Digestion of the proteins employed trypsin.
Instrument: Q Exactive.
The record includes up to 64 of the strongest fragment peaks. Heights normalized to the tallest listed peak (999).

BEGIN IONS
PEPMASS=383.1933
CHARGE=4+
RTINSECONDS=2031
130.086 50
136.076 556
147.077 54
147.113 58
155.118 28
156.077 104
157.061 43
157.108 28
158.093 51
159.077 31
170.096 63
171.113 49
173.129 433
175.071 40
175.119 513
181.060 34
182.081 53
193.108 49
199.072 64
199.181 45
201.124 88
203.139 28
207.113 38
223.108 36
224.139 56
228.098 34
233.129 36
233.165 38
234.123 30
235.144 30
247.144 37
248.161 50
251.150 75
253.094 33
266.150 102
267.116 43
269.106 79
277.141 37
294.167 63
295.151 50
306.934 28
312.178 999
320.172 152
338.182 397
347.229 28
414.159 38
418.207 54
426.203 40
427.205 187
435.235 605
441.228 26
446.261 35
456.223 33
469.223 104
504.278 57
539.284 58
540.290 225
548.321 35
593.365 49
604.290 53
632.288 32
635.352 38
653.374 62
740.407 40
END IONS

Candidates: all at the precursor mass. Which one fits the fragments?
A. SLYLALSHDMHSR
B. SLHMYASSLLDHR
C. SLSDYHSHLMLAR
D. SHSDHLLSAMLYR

Which one? B, SLHMYASSLLDHR. Count of matched b and y ions: 2 for A, 10 for B, 2 for C and 2 for D.

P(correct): 0.99
Annotation: y2 (312.18), Imm-Y (136.08), y1 (175.12), a2 (173.13), b3 (338.18), y4 (540.29), y3 (427.21), b3-H2O (320.17), b4 (469.22), b2 (201.12), int(HM) (269.11), int(LH) (251.15), y2-H2O (294.17), y5 (653.37), int(SS-CO) (147.08), a5 (604.29), y1-NH3 (158.09), y2-NH3 (295.15), int(SS-H2O) (157.06), int(SS) (175.07), y6 (740.41), int(DH) (253.09), b5 (632.29), int(AS) (159.08), y1-H2O (157.11), y8-NH3++ (441.23)